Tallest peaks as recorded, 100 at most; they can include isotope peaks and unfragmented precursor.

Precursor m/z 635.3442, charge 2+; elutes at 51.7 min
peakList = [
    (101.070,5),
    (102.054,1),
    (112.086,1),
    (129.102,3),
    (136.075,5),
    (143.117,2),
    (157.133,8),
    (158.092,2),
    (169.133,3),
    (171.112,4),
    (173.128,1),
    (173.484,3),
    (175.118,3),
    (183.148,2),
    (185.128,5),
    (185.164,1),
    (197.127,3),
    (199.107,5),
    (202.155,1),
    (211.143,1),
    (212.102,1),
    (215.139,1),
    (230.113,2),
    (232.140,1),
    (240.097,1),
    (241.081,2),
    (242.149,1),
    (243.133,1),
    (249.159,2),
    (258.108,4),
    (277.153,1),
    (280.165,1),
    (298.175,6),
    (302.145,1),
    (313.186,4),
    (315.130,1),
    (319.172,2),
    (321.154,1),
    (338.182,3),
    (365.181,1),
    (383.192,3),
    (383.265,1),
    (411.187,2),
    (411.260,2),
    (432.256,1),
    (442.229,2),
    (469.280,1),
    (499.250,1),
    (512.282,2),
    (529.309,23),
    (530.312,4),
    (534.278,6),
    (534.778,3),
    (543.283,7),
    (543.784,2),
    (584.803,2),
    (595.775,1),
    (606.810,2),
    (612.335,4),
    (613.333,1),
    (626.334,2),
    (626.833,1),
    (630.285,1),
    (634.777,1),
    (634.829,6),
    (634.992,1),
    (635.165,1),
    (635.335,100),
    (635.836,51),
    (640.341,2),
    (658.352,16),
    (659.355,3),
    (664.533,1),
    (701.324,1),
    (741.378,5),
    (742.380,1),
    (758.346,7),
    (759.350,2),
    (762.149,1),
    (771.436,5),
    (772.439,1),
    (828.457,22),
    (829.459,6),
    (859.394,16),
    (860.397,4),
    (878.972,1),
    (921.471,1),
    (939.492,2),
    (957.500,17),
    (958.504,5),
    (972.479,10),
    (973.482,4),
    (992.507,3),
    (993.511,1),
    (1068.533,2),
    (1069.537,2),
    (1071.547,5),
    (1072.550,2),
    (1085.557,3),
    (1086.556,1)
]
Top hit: ALQEGIEPLSGR
Confidence in the match: 99%
Mass error: +1.1 ppm; Matched intensity: 45%; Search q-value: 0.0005; Protein match: Dehydrogenase/reductase SDR family member 13 (DHRS13, Q6UX07); Species: Homo sapiens; Measured neutral mass: 1268.674 Da; Residues the ladder does not order: A1-L2
Peak assignments: 529.309: y5, 828.457: y8, 957.500: y9, 658.352: y6, 157.133: a2, 543.283: y10^2+, 534.278: y10-18^2+, 298.175: internal-PLS, 829.459: y8 iso1, 101.070: imm. Q, 958.504: y9 iso1, 185.128: b2, 771.436: y7, 741.378: b7, 171.112: internal-GI, 612.335: b6, 530.312: y5 iso1, 258.108: internal-QE, 313.186: b3, 1085.557: y10, 175.118: y1, 534.778: y10-18^2+ iso1, 659.355: y6 iso1, 442.229: b4, 319.172: y3, 543.784: y10^2+ iso1, 183.148: internal-PL-28, 1068.533: y10-17, 626.334: precursor-18^2+, 143.117: internal-GI-28, 158.092: y1-17, 512.282: y5-17, 939.492: y9-18, 640.341: y6-18, 1069.537: y10-17 iso1, 230.113: internal-QE-28, 626.833: precursor-18^2+ iso1, 499.250: b5, 232.140: y2, 1086.556: y10 iso1, 772.439: y7 iso1, 315.130: internal-QEG, 242.149: internal-LQ, 280.165: internal-PLS-18, 302.145: y3-17, 742.380: b7 iso1, 240.097: internal-QE-18, 211.143: internal-PL, 102.054: imm. E, 613.333: b6 iso1, 112.086: imm. R-17, 243.133: internal-IE, 432.256: y4, 215.139: internal-IE-28

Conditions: Biological source: Homo sapiens. Sample conditions: run type: fraction series; strain: SK-N-MC expressing HLA-A*02:01; material: cells; health: Ewing sarcoma; treatment: interferon gamma; dose: 100 IU/mL; time: 24 h; extract: HLA class I peptides (bb7.2 immunoprecipitation); fraction: 6. The analysis was done without digesting the sample with a protease. These are HCD spectra acquired on Orbitrap Fusion.